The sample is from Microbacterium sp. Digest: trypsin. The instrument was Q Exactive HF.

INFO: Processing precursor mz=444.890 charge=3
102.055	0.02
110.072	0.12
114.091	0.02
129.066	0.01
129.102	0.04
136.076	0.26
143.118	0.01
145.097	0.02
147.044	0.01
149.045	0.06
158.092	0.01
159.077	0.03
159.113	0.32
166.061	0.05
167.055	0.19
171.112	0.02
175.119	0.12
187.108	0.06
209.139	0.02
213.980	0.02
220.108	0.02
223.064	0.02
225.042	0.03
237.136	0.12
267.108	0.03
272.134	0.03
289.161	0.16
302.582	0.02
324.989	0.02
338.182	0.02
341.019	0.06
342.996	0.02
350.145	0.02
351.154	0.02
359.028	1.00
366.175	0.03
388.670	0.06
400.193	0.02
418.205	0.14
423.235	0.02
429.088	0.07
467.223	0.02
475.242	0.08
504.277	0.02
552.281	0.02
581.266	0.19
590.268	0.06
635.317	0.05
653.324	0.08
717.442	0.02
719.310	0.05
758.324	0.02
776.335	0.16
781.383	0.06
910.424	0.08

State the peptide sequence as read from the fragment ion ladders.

The 3+ precursor at m/z 444.890 corresponds to a neutral mass of 1331.648 Da.

y ladder from the C-terminus, baseline water + proton = 19.018:
y1 175.119: +156.101 = R
y2 289.161: +114.042 = N
y3 418.205: +129.044 = E
y4 581.266: +163.061 = Y
y6 781.383: +200.117 = possibly L/I + S, or T + V
y7 910.424: +129.041 = E
Subtract the last y ion from the whole peptide (MH+): 422.23 = a gap, left open

b series read N-terminus first; origin at a proton (1.007):
b2 187.108: +186.101 = possibly S + V
b4 423.235: +236.127 = possibly H + V
b5 552.281: +129.046 = E
b6 653.324: +101.043 = T

The complement of y 581.266 lies 99.07 from b 653.324: V

So far the sequence reads <186.101><236.127>ETVYENR, with masses in place of the unread parts.

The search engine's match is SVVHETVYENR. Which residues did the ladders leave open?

186.101 Da is SV, whose residues add up to 186.100.
236.127 Da is VH, whose residues add up to 236.127.
Calculated mass 1331.647 Da; observed 1331.648 Da.

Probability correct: 0.99
Matched peaks: 102.055 is immonium E, 110.072 is immonium H, 136.076 is immonium Y, 158.092 is y1-NH3, 159.113 is a2, 175.119 is y1, 187.108 is b2, 209.139 is int. VH-CO, 237.136 is int. VH, 267.108 is int. HE, 272.134 is y2-NH3, 289.161 is y2, 366.175 is int. VHE, 400.193 is y3-H2O, 418.205 is y3, 423.235 is b4, 467.223 is int. VHET, 552.281 is b5, 581.266 is y4, 635.317 is b6-H2O, 653.324 is b6, 781.383 is y6, 910.424 is y7